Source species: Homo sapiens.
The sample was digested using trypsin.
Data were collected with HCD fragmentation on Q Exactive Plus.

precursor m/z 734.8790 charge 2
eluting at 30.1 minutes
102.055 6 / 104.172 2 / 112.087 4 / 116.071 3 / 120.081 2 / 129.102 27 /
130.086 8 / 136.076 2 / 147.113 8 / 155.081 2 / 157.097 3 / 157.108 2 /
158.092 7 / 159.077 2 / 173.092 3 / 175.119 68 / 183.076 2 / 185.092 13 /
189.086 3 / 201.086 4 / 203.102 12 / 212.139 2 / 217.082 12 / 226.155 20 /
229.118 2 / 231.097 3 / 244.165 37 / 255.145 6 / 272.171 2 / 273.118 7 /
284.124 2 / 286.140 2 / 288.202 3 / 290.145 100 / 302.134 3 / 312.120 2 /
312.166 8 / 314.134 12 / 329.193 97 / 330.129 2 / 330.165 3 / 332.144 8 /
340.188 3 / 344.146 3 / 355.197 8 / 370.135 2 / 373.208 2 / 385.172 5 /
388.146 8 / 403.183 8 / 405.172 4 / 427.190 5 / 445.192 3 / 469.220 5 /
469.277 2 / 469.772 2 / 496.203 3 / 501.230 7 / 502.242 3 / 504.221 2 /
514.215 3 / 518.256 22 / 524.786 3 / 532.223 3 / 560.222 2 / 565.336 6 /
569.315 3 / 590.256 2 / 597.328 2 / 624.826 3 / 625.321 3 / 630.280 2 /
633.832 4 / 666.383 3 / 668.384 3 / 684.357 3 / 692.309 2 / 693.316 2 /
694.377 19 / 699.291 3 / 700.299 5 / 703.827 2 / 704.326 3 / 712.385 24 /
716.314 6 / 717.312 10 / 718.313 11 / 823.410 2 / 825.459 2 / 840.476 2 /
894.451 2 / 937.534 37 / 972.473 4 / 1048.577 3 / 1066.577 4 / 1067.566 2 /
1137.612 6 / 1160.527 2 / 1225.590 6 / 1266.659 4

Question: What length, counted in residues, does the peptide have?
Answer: Length: 13 residues.

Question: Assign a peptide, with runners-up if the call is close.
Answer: TTEAEPKPLEEPK, probability 99%

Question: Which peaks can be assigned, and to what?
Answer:
244.17	y2
937.53	y8
129.10	y1-H2O
712.39	y6
226.16	y2-H2O
694.38	y6-H2O
185.09	b2-H2O
203.10	b2
314.13	b3-H2O
147.11	y1
130.09	y1-NH3
355.20	y3-H2O
403.18	b4
332.14	b3
102.06	imm. E
1225.59	b11
565.34	int(PKPLE)
1137.61	y10
385.17	b4-H2O
1266.66	y11
633.83	y11^2
1066.58	y9
302.13	int(TEA)
569.32	y10^2
684.36	y12^2
514.22	b5-H2O
1048.58	y9-H2O
340.19	int(PLE)
532.22	b5
625.32	y11-NH3^2
624.83	y11-H2O^2
524.79	y9-H2O^2
840.48	y7
469.28	y8^2
597.33	y5-H2O
373.21	y3
330.13	int(EAE)
312.12	int(EAE-H2O)
284.12	int(TEA-H2O)

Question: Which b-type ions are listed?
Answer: b2, b3, b4, b5 and b11.